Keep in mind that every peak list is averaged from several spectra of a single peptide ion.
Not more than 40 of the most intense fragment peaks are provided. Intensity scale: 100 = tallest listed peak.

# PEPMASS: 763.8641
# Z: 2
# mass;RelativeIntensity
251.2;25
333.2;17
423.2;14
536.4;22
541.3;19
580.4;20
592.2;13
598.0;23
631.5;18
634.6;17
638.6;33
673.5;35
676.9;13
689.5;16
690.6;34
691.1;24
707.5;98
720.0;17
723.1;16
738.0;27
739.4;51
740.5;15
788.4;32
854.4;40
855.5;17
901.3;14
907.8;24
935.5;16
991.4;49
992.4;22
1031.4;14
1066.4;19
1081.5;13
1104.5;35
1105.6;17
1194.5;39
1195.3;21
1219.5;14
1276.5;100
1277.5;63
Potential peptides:
1. LHGDLHDFMQWK, probability 0.99
Molecular formula: C70H99N19O18S | Theoretical neutral mass: 1525.7136 Da | Share of listed intensity explained: 71% | Bond coverage: 10 of 11 | From protein: Queuine tRNA-ribosyltransferase (tgt, P0A847) | Protein positions: 72-83 | Taxon: Escherichia coli
Assignments:
251.2 → b(2)
333.2 → y(2)
423.2 → b(4)
536.4 → b(5)
592.2 → y(4)
598.0 → b(10)++
673.5 → b(6)
707.5 → y(11)++
739.4 → y(5)
740.5 → y(5) M+1
788.4 → b(7)
854.4 → y(6)
855.5 → y(6) M+1
935.5 → b(8)
991.4 → y(7)
992.4 → y(7) M+1
1066.4 → b(9)
1104.5 → y(8)
1105.6 → y(8) M+1
1194.5 → b(10)
1195.3 → b(10) M+1
1219.5 → y(9)
1276.5 → y(10)
1277.5 → y(10) M+1

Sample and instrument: The sample was taken from Escherichia coli. Spectra were acquired by CID fragmentation. Low-resolution MS/MS; allow 0.5 m/z on fragment masses.